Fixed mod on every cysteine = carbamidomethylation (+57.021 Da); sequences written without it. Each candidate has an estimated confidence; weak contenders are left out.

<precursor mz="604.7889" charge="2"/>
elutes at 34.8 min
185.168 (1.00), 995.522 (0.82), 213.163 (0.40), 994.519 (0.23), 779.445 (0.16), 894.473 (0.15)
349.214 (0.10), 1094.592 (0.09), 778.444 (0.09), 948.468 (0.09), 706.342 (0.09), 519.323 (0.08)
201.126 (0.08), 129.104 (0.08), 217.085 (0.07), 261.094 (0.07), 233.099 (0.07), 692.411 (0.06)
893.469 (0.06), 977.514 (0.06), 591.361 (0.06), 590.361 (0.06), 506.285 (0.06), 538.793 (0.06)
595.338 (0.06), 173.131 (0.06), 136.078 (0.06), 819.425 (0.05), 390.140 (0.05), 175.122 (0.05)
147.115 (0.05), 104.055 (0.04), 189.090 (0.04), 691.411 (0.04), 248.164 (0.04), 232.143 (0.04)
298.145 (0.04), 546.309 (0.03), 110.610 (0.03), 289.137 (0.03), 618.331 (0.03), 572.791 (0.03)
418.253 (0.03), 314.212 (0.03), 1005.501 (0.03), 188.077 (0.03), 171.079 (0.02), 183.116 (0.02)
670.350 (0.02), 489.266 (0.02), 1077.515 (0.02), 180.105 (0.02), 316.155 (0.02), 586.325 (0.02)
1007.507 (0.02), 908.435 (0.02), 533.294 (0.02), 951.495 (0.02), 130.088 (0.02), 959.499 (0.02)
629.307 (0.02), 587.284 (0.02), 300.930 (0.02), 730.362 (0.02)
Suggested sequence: MEELCQSVGR
Estimated probability: 85%
Formula: C47H81N15O18S2
Precursor mass error: +25.4 ppm
Explained intensity: 12%
Bonds covered: 8 of 9
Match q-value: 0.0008
Residues the ladder does not order: S7-V8
What each peak is:
185.168 (1.00) [unknown], 995.522 (0.82) [unknown], 213.163 (0.40) [unknown], 994.519 (0.23) [unknown], 779.445 (0.16) [unknown], 894.473 (0.15) [unknown]
349.214 (0.10) [unknown], 1094.592 (0.09) [unknown], 778.444 (0.09) [unknown], 948.468 (0.09) [y8], 706.342 (0.09) [y6], 519.323 (0.08) [unknown]
201.126 (0.08) [unknown], 129.104 (0.08) [unknown], 217.085 (0.07) [unknown], 261.094 (0.07) [b2], 233.099 (0.07) [a2], 692.411 (0.06) [unknown]
893.469 (0.06) [unknown], 977.514 (0.06) [unknown], 591.361 (0.06) [unknown], 590.361 (0.06) [unknown], 506.285 (0.06) [unknown], 538.793 (0.06) [unknown]
595.338 (0.06) [unknown], 173.131 (0.06) [unknown], 136.078 (0.06) [unknown], 819.425 (0.05) [y7], 390.140 (0.05) [b3], 175.122 (0.05) [y1]
147.115 (0.05) [unknown], 104.055 (0.04) [imm M], 189.090 (0.04) [unknown], 691.411 (0.04) [unknown], 248.164 (0.04) [unknown], 232.143 (0.04) [y2]
298.145 (0.04) [unknown], 546.309 (0.03) [y5], 110.610 (0.03) [unknown], 289.137 (0.03) [unknown], 618.331 (0.03) [unknown], 572.791 (0.03) [unknown]
418.253 (0.03) [y4], 314.212 (0.03) [unknown], 1005.501 (0.03) [unknown], 188.077 (0.03) [unknown], 171.079 (0.02) [unknown], 183.116 (0.02) [unknown]
670.350 (0.02) [unknown], 489.266 (0.02) [unknown], 1077.515 (0.02) [y9], 180.105 (0.02) [unknown], 316.155 (0.02) [unknown], 586.325 (0.02) [unknown]
1007.507 (0.02) [unknown], 908.435 (0.02) [unknown], 533.294 (0.02) [unknown], 951.495 (0.02) [unknown], 130.088 (0.02) [unknown], 959.499 (0.02) [unknown]
629.307 (0.02) [unknown], 587.284 (0.02) [unknown], 300.930 (0.02) [unknown], 730.362 (0.02) [unknown]

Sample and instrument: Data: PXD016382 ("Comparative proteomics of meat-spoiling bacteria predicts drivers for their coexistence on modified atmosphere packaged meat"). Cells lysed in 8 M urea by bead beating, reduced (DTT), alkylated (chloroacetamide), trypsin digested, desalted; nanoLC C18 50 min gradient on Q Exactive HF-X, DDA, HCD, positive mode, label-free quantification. Conditions of this sample: material: bacterial cells; medium: meat simulation medium; time: exponential growth phase. The proteins had been digested by trypsin. Precursors were fragmented using HCD; instrument: Q Exactive HF-X.